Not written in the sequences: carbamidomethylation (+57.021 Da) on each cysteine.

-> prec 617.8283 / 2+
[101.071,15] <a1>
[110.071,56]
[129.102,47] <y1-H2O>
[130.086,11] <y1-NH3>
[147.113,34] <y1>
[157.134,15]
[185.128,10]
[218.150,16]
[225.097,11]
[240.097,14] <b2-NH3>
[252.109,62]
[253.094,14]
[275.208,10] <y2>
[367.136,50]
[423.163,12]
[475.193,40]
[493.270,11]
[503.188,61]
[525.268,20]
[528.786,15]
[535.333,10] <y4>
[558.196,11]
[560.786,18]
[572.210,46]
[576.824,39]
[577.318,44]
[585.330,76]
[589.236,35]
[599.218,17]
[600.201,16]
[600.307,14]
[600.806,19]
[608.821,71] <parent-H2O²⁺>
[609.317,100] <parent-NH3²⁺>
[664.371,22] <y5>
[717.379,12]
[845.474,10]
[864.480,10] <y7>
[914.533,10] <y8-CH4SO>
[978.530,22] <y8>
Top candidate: QQNSIELM[+15.9949]KK (prob. 0.99)
Calculated monoisotopic mass: 1233.6387 Da | Precursor mass error: +2.7 ppm | Share of listed intensity explained: 33% | Backbone bonds with an ion: 6 of 9 | Order not shown by the fragments: S4-I5, L7-M8

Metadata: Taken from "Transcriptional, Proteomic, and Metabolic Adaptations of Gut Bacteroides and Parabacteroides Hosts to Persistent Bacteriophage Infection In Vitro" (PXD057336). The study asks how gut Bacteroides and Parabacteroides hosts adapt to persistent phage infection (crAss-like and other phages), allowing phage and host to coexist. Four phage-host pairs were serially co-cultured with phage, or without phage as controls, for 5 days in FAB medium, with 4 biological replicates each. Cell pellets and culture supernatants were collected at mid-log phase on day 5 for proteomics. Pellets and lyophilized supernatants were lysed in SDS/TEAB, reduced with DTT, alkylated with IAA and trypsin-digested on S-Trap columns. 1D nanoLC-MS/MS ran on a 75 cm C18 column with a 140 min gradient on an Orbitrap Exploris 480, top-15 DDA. The proteins had been digested by trypsin. Setup: Orbitrap Exploris 480, HCD.